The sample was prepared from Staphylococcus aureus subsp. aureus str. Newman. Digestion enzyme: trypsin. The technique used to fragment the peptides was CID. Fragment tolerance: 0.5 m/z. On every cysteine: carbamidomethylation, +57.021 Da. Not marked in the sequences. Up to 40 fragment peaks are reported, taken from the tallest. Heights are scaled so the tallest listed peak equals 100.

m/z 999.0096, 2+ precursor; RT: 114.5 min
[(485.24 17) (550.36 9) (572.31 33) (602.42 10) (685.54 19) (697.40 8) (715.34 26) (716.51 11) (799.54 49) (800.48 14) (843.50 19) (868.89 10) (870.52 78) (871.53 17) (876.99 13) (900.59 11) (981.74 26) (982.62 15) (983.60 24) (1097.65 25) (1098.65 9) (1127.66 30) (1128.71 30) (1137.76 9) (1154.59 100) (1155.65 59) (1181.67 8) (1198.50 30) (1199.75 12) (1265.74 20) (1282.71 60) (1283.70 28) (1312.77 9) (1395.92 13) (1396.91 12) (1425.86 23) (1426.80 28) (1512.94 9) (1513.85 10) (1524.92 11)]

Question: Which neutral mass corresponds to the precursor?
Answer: 1996.005 Da; that is (m/z − 1.00728) times 2.

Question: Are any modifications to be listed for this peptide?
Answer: Yes. Present: a heavy SILAC label on K18.

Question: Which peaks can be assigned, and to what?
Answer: {"y4": 485.24, "y5": 572.31, "y6": 685.54, "y7": 799.54, "y8": 870.52, "y9": 983.60, "y10": 1097.65, "y11": 1154.59, "y12": 1282.71, "y13": 1395.92, "y14": 1524.92, "y16++": 876.99, "b5": 602.42, "b6": 715.34, "b7": 843.50, "b8": 900.59, "b10": 1127.66, "b12": 1312.77, "b13": 1425.86, "b14": 1512.94, "y12-NH3": 1265.74, "b6-H2O": 697.40, "b11-NH3": 1181.67, "b6 iso1": 716.51, "y7 iso1": 800.48, "y8 iso1": 871.53, "y10 iso1": 1098.65, "y11 iso1": 1155.65, "y12 iso1": 1283.70, "y13 iso1": 1396.91, "b14 iso1": 1513.85}

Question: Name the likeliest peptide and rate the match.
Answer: MIVEEIQGNIANLSNSEK(+8.01), 0.99

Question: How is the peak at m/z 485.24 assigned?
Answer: That's y4 at m/z 485.24, in other words the last 4 residues (NSEK), charge 1+.